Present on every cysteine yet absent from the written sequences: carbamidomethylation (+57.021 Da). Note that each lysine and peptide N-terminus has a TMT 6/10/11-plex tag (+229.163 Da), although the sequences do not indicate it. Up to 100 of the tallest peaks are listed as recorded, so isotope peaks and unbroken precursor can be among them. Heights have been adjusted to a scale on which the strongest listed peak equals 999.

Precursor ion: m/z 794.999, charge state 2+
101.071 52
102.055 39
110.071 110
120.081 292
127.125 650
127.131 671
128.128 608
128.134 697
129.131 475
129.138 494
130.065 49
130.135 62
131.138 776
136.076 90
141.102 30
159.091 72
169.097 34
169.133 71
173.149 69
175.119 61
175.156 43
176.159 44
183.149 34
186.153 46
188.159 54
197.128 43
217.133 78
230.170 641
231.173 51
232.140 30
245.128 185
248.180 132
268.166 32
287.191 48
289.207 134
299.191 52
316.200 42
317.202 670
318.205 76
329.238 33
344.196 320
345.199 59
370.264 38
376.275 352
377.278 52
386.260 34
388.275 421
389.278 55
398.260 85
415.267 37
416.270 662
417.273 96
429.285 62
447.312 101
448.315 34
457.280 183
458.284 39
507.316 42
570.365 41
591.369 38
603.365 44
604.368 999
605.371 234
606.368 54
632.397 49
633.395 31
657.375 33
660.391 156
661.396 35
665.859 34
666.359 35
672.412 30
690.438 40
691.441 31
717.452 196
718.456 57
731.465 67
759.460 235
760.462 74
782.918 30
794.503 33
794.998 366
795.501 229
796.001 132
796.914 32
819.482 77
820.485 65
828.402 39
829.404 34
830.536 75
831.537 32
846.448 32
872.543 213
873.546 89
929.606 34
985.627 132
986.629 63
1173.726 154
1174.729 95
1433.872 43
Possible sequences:
  SVPFVIIPMK (prob. 99%)
Monoisotopic mass: 1587.9828 Da
Bond coverage: 8 of 9
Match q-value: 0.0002
Neutral mass: 1587.983 Da
Matched peaks: imm(F) = 120.081, tag reporter = 127.125, tag reporter = 127.131, tag reporter = 128.128, tag reporter = 128.134, tag reporter = 129.131, tag reporter = 129.138, tag reporter = 130.135, tag reporter = 131.138, VP-CO internal = 169.133, VP internal = 197.128, PF-CO internal = 217.133, cleaved tag = 230.170, cleaved tag 13C = 231.173, PF internal = 245.128, a(1)+ = 289.207, b(1)+ = 317.202, b(1)+ 13C = 318.205, VPF internal = 344.196, VPF internal 13C = 345.199, y(1)+ = 376.275, y(1)+ 13C = 377.278, a(2)+ = 388.275, a(2)+ 13C = 389.278, b(2)-H2O+ = 398.260, b(2)+ = 416.270, b(2)+ 13C = 417.273, PFVI internal = 457.280, PFVI internal 13C = 458.284, y(2)+ = 507.316, PFVII internal = 570.365, y(3)+ = 604.368, y(3)+ 13C = 605.371, a(4)+ = 632.397, a(4)+ 13C = 633.395, b(4)+ = 660.391, b(4)+ 13C = 661.396, y(4)+ = 717.452, y(4)+ 13C = 718.456, a(5)+ = 731.465, b(5)+ = 759.460, b(5)+ 13C = 760.462, precursor++ = 794.998, precursor++ 13C = 795.501, precursor++ 13C2 = 796.001, y(5)+ = 830.536, y(5)+ 13C = 831.537, b(6)+ = 872.543, b(6)+ 13C = 873.546, y(6)+ = 929.606, b(7)+ = 985.627, b(7)+ 13C = 986.629, y(8)+ = 1173.726, y(8)+ 13C = 1174.729

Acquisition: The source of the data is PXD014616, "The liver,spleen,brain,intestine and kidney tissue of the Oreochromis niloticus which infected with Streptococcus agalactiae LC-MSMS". The sample comes from Oreochromis niloticus niloticus. Sample details: fraction: 10. Proteolysis: trypsin. Instrument used: Q Exactive. Fragmentation used: HCD.